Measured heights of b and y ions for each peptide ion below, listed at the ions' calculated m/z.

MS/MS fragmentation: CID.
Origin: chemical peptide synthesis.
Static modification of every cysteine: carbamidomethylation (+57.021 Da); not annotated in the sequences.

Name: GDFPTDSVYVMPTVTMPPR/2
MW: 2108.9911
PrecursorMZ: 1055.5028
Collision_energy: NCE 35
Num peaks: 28
369.224 12 y3
500.265 4 y4
518.225 2 b5
601.313 7 y5
633.251 7 b6
646.331 3 y11++
700.381 3 y6
720.284 2 b7
801.429 5 y7
819.352 17 b8
895.944 18 y16++
898.482 100 y8
969.479 9 y17++
982.415 18 b9
1026.992 16 y18++
1029.522 79 y9
1081.484 34 b10
1128.590 36 y10
1212.524 45 b11
1291.654 70 y11
1390.722 3 y12
1410.625 5 b13
1477.754 22 y13
1509.693 4 b14
1592.781 7 y14
1610.741 5 b15
1741.781 23 b16
1838.834 1 b17

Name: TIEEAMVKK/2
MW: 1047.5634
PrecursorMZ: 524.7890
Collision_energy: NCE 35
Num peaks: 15
215.139 15 b2
275.208 3 y2
344.182 3 b3
374.276 3 y3
417.723 13 y7++
473.224 3 b4
474.265 9 y8++
505.317 5 y4
544.261 2 b5
576.354 12 y5
675.302 3 b6
705.396 19 y6
774.370 6 b7
834.439 100 y7
902.465 1 b8

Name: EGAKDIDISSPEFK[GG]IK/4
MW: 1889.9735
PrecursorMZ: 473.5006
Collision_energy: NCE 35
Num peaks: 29
147.113 2 y1
260.197 5 y2
321.515 4 y7+++
325.205 6 y4++
350.526 14 y8+++
365.174 1 b7++
388.220 32 y9+++
389.727 3 y5++
421.716 1 b8++
426.563 20 y10+++
438.253 100 y6++
465.232 66 b9++
481.769 49 y7++
501.230 1 b5
502.335 7 y3
508.748 1 b10++
525.285 94 y8++
544.602 2 b14+++
545.298 2 y13+++
557.275 1 b11++
581.827 53 y9++
587.984 3 y15+++
621.796 6 b12++
639.340 48 y10++
649.403 11 y4
729.341 1 b7
778.446 2 y5
816.399 2 b14++
875.499 4 y6

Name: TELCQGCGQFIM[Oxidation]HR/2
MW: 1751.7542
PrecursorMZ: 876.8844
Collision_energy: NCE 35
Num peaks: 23
312.178 21 y2
344.182 8 b3
459.213 46 y3
504.212 8 b4
572.297 29 y4
625.282 4 y10++
632.271 12 b5
689.292 8 b6
705.297 38 y11++
719.366 42 y5
761.839 100 y12++
847.424 17 y6
849.323 17 b7
904.446 25 y7
906.344 8 b8
1034.403 8 b9
1064.476 17 y8
1121.498 42 y9
1181.471 8 b10
1249.557 21 y10
1294.555 17 b11
1441.591 8 b12
1578.650 12 b13

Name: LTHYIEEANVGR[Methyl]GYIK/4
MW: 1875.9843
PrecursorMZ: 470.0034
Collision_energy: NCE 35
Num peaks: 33
215.139 1 b2
240.644 2 y4++
314.676 7 b5++
325.703 4 y5++
331.194 2 y9+++
352.198 3 b3
354.214 20 y6++
374.208 2 y10+++
379.198 15 b6++
403.748 13 y7++
417.223 3 y11+++
423.260 8 y3
443.719 10 b7++
454.917 3 y12+++
460.769 100 y8++
479.237 2 b8++
480.282 1 y4
496.288 62 y9++
509.272 3 y13+++
515.261 7 b4
536.259 6 b9++
554.958 11 y14+++
560.809 96 y10++
577.634 4 b15+++
585.793 6 b10++
588.641 55 y15+++
625.330 51 y11++
628.345 9 b5
681.872 2 y12++
757.388 5 b6
763.404 3 y13++
809.405 2 b14++
886.430 3 b7

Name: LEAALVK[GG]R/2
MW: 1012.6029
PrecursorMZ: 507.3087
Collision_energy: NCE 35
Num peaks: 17
175.119 10 y1
243.134 4 b2
314.171 100 b3
315.208 15 y4++
350.727 9 y5++
385.208 5 b4
386.245 2 y6++
417.257 12 y2
450.767 43 y7++
498.292 53 b5
516.325 13 y3
597.361 2 b6
629.409 7 y4
700.446 75 y5
771.484 7 y6
839.499 4 b7
900.526 2 y7

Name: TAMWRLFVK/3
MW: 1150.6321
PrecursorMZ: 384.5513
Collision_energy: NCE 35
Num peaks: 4
173.092 7 b2
424.761 7 y6++
490.212 100 b4
525.799 12 y8++

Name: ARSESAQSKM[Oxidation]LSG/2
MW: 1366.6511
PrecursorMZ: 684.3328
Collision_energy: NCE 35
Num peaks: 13
423.191 7 y4
444.220 29 b4
531.252 14 b5
546.759 36 b10++
551.286 7 y5
602.289 29 b6
603.301 71 b11++
638.318 57 y6
646.817 29 b12++
730.348 86 b7
817.380 43 b8
924.445 14 y9
945.475 100 b9

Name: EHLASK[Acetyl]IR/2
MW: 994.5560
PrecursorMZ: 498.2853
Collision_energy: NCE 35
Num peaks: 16
175.119 11 y1
226.119 2 b4++
267.109 37 b2
288.203 15 y2
380.193 38 b3
411.229 3 b7++
433.764 42 y7++
451.230 13 b4
458.309 14 y3
538.262 4 b5
545.341 52 y4
616.378 84 y5
708.367 3 b6
729.462 100 y6
821.452 5 b7
866.521 16 y7